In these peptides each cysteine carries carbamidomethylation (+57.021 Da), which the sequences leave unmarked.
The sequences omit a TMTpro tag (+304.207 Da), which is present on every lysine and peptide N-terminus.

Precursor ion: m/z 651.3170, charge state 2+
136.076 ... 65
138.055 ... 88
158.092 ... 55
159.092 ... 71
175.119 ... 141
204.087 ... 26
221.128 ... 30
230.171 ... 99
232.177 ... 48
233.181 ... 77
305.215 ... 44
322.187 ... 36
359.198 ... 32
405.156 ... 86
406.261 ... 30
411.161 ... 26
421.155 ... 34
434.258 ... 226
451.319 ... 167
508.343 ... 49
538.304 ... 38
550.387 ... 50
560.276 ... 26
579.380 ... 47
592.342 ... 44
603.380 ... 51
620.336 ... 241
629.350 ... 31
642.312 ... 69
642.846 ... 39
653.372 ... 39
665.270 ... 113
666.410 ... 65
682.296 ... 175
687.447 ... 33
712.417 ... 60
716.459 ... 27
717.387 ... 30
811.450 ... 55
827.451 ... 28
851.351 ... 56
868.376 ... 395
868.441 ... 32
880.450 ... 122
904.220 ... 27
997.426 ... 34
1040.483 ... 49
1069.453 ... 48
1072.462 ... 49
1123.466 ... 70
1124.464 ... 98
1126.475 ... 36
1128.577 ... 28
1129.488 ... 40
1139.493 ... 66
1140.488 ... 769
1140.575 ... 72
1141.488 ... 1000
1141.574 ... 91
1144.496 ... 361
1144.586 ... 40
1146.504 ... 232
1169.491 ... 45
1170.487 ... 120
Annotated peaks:
Y immonium: 136.076
y_1-NH3: 158.092
W immonium: 159.092
y_1: 175.119
intact tag: 305.215
y_3-NH3: 405.156
a_1: 406.261
internal-PYC: 421.155
b_1: 434.258
a_2: 592.342
b_2: 620.336
precursor-H2O²⁺: 642.312
y_5-NH3: 665.270
y_5: 682.296
b_3: 717.387
y_6-NH3: 851.351
y_6: 868.376
b_4: 880.450
b_5: 1040.483
Matches:
1. EWPYCSR: almost certain
PTMs: only the fixed ones | Molecular formula: C52[13C]7H85N13[15N]2O16S | Calculated monoisotopic mass: 1300.6195 Da | Error: -0.0 ppm | Backbone bonds with an ion: 6 of 6 | Measured neutral mass: 1300.619 Da

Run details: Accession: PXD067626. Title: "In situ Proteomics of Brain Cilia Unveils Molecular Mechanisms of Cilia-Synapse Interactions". Organism of origin: Mus musculus. The proteins were cleaved with trypsin. Fragmented by HCD.